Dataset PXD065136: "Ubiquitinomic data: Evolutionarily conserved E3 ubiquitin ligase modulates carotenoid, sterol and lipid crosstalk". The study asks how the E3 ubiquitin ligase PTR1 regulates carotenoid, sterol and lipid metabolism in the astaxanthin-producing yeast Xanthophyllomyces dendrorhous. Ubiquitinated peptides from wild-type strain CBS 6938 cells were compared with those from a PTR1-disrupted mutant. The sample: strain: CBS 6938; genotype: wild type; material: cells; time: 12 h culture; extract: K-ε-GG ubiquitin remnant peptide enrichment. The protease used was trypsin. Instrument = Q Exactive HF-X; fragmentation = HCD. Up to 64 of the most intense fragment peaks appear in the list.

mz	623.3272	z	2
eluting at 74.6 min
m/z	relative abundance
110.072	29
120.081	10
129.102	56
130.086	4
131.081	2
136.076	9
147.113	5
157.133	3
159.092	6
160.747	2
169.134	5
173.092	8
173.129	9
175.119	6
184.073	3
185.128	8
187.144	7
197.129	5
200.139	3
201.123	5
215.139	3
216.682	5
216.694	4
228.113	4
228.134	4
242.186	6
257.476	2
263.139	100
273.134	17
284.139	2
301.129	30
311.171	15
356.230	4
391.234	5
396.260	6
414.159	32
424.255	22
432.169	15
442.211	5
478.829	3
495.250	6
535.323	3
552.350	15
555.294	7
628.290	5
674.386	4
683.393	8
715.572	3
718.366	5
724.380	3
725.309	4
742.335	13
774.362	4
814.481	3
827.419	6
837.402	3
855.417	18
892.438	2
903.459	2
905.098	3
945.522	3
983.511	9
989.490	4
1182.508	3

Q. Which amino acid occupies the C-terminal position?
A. That is phenylalanine (F).

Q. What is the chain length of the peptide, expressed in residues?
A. 10 residues long.

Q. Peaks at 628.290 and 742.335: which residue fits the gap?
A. Measured gap 114.045 versus residue mass 114.043: a match to asparagine (N).

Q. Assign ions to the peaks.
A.
  110.072 imm. H
  120.081 imm. F
  136.076 imm. Y
  169.134 internal PV-28
  197.129 internal PV
  200.139 internal NL-28
  228.134 internal NL
  242.186 internal LK
  263.139 y2
  273.134 a2
  301.129 b2
  311.171 internal PVN
  356.230 internal NLK
  391.234 y3
  414.159 b3-18
  424.255 internal PVNL
  432.169 b3
  442.211 internal MPVN
  552.350 internal PVNLK
  628.290 b5
  725.309 b6-17
  742.335 b6
  814.481 y7
  827.419 a7
  837.402 b7-18
  855.417 b7
  945.522 y8
  983.511 b8

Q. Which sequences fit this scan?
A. HYMPVNLKPF
How sure: 99%

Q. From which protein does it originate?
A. Uricase (A0A0F7SNW7), residues 280 to 289; the same sequence is also encoded elsewhere (other genes: 1).

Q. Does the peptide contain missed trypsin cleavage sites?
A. Zero.

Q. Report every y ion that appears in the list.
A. y2, y3, y7 and y8.

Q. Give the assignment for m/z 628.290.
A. m/z 628.290 represents b5, namely the first 5 residues (HYMPV), charge 1+.